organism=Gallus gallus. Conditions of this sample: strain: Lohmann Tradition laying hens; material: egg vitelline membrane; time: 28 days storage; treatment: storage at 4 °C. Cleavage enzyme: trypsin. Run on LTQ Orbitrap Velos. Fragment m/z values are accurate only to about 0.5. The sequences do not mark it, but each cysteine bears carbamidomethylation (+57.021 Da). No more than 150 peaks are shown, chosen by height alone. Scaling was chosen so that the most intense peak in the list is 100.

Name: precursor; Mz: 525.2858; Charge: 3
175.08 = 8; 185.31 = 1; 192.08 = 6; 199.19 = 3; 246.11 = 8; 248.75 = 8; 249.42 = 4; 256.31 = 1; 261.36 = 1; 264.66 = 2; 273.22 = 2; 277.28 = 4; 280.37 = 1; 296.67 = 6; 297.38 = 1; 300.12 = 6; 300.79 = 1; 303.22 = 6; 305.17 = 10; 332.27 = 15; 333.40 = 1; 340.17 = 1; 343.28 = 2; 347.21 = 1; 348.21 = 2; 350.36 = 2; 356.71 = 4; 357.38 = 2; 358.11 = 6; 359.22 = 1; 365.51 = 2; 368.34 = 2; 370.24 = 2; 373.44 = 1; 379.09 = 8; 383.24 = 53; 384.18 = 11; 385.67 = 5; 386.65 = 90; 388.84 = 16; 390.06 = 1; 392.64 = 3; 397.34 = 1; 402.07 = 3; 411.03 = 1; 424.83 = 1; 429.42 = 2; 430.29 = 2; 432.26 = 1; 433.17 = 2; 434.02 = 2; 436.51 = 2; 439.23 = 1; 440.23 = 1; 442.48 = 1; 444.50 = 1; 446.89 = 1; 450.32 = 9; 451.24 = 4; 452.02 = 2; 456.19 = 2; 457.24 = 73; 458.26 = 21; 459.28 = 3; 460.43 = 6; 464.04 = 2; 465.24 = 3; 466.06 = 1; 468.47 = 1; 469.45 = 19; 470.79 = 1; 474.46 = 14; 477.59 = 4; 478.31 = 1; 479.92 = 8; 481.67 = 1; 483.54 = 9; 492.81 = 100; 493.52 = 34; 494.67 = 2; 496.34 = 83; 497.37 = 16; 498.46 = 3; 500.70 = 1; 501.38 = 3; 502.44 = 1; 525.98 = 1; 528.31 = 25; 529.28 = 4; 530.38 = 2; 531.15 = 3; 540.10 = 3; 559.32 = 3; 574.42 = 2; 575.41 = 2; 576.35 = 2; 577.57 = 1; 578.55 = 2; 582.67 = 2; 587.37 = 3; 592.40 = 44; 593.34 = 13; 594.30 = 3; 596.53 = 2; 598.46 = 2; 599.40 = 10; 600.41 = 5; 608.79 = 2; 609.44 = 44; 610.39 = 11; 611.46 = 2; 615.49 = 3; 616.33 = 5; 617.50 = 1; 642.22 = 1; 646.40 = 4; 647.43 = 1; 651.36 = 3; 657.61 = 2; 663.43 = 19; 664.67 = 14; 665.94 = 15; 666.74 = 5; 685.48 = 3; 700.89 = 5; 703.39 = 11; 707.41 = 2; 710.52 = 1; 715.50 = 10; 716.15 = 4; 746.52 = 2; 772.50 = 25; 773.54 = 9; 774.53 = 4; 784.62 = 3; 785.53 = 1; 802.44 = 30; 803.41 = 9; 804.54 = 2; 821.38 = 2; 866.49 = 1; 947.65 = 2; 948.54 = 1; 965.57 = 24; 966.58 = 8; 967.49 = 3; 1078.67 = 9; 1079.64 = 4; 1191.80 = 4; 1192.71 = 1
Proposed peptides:
  GSVTRDSVYILHAR | firm
Modifications: none
Formula: C68H112N22O21
Calculated monoisotopic mass: 1572.8372 Da
Backbone bonds with an ion: 12 of 13
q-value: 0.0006
Neutral mass: 1572.836 Da
Assignments: 175.08 is y1; 246.11 is y2; 248.75 is y4^2; 305.17 is y5^2; 383.24 is y3; 384.18 is y3+i; 386.65 is y6^2; 474.46 is b9-H2O^2; 479.92 is y8^2; 483.54 is b9^2; 496.34 is y4; 497.37 is y4+i; 501.38 is b5; 502.44 is b5+i; 528.31 is y9-H2O^2; 592.40 is y5-NH3; 593.34 is y5-NH3+i; 599.40 is b6-NH3; 600.41 is b6-NH3+i; 609.44 is y5; 610.39 is y5+i; 615.49 is y10^2; 616.33 is b6; 617.50 is b6+i; 665.94 is y11^2; 703.39 is b7; 715.50 is y12^2; 772.50 is y6; 773.54 is y6+i; 802.44 is b8; 803.41 is b8+i; 965.57 is b9; 966.58 is b9+i; 1078.67 is b10; 1079.64 is b10+i; 1191.80 is b11; 1192.71 is b11+i